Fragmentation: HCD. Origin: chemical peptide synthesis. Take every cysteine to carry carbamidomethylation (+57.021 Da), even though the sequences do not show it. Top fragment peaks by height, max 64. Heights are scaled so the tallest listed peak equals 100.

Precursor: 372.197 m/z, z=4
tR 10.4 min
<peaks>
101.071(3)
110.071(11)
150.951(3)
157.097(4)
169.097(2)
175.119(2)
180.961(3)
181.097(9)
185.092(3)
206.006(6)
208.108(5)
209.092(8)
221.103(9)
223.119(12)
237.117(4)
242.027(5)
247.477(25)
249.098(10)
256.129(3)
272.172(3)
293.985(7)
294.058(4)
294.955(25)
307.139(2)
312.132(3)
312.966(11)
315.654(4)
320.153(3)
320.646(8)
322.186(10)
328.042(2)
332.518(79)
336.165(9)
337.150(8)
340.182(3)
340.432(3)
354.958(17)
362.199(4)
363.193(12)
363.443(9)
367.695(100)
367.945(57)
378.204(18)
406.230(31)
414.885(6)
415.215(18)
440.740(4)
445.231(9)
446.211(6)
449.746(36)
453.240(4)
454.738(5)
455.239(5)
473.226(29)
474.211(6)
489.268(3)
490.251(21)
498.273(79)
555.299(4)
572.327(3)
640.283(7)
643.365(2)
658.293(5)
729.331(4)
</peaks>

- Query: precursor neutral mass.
  1484.759 Da, calculated as (m/z − 1.00728) × 4.

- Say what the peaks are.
  y1 +R 175.119
y2 +P 272.172
y5 +SGR 572.327
y6 +A 643.365
y6(2+) 322.186
y7(3+) +P 247.477
y8(2+) +A 406.230
y9(2+) +S 449.746
y10(2+) +P 498.273
y10(3+) 332.518
y11(3+) +H 378.204
y13(3+) +PQ 453.240
y13(4+) 340.182
y5-17 555.299
y7-17(2+) 362.199
y9-18(2+) 440.740
y10-18(2+) 489.268
b2-18 208.108
b2-17 209.092
b3-18 336.165
b3-17 337.150
b4-18 473.226
b4-17 474.211
b4-18(2+) 237.117
b6-17 658.293
b7-17 729.331
a1 101.071
prec-18(4+) 367.695
internal-PS-28 157.097
internal-AP 169.097
internal-PS 185.092
internal-PSA 256.129
imm H 110.071
y13(4+) M+1 340.432
prec-18(4+) M+1 367.945

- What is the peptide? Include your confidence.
  QPQHPSAPASGRPR
Posterior probability: 0.99
Alternatives: nothing close